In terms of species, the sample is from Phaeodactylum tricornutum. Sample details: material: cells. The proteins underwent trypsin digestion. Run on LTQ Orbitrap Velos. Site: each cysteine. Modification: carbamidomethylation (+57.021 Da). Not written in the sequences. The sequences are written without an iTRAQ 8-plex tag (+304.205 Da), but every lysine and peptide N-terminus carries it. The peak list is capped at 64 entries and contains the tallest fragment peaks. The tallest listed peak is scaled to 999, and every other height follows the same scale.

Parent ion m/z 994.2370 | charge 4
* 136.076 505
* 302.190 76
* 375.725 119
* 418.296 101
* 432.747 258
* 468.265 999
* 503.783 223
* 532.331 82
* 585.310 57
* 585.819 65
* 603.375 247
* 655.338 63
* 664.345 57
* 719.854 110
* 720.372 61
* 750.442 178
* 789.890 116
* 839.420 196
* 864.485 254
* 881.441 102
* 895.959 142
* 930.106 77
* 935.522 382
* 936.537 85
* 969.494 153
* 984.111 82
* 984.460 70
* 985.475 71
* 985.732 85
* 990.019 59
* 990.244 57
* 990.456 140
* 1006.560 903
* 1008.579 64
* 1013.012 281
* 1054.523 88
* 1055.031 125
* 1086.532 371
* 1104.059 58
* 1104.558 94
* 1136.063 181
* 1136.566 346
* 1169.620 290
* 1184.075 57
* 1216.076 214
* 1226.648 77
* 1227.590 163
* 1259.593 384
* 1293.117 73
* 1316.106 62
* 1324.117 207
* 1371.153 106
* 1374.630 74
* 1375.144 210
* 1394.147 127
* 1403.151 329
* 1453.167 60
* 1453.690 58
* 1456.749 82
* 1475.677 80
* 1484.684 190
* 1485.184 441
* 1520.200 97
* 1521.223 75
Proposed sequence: INAFNAAYGTESCVM[Oxidation]SFIVNRPSNEPGFYLER (confidence 99%)
Molecular formula: C169[13C]7H265N46[15N]O54S2
Calculated mass: 3972.9082 Da
Precursor error: +2.7 ppm
Cleavages seen: 19 of 31
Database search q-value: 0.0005
Protein match: Multifunctional fusion protein (rbcS, Q9TK51)
Order not fixed by the main ion series: N2-A3, N20-E25, P26-R32
Peak annotations:
* 136.076 505 "immonium Y"
* 302.190 76 "unassigned"
* 375.725 119 "unassigned"
* 418.296 101 "b1"
* 432.747 258 "unassigned"
* 468.265 999 "unassigned"
* 503.783 223 "unassigned"
* 532.331 82 "unassigned"
* 585.310 57 "unassigned"
* 585.819 65 "unassigned"
* 603.375 247 "b3"
* 655.338 63 "unassigned"
* 664.345 57 "unassigned"
* 719.854 110 "unassigned"
* 720.372 61 "unassigned"
* 750.442 178 "b4"
* 789.890 116 "y13++"
* 839.420 196 "y14++"
* 864.485 254 "b5"
* 881.441 102 "y7"
* 895.959 142 "y15++"
* 930.106 77 "unassigned"
* 935.522 382 "b6"
* 936.537 85 "unassigned"
* 969.494 153 "y16++"
* 984.111 82 "unassigned"
* 984.460 70 "unassigned"
* 985.475 71 "unassigned"
* 985.732 85 "unassigned"
* 990.019 59 "unassigned"
* 990.244 57 "unassigned"
* 990.456 140 "unassigned"
* 1006.560 903 "b7"
* 1008.579 64 "unassigned"
* 1013.012 281 "y17++"
* 1054.523 88 "y18-CH4SO++"
* 1055.031 125 "y18-CH4SO++ M+1"
* 1086.532 371 "y18++"
* 1104.059 58 "y19-CH4SO++"
* 1104.558 94 "y19-CH4SO++ M+1"
* 1136.063 181 "y19++"
* 1136.566 346 "y19++ M+1"
* 1169.620 290 "b8"
* 1184.075 57 "y20-CH4SO++"
* 1216.076 214 "y20++"
* 1226.648 77 "b9"
* 1227.590 163 "y21-CH4SO++"
* 1259.593 384 "y21++"
* 1293.117 73 "unassigned"
* 1316.106 62 "unassigned"
* 1324.117 207 "y22++"
* 1371.153 106 "y24-CH4SO++"
* 1374.630 74 "y23++"
* 1375.144 210 "unassigned"
* 1394.147 127 "y24-H2O++"
* 1403.151 329 "y24++"
* 1453.167 60 "unassigned"
* 1453.690 58 "unassigned"
* 1456.749 82 "unassigned"
* 1475.677 80 "y25-H2O++"
* 1484.684 190 "y25++"
* 1485.184 441 "y25++ M+1"
* 1520.200 97 "y26++"
* 1521.223 75 "unassigned"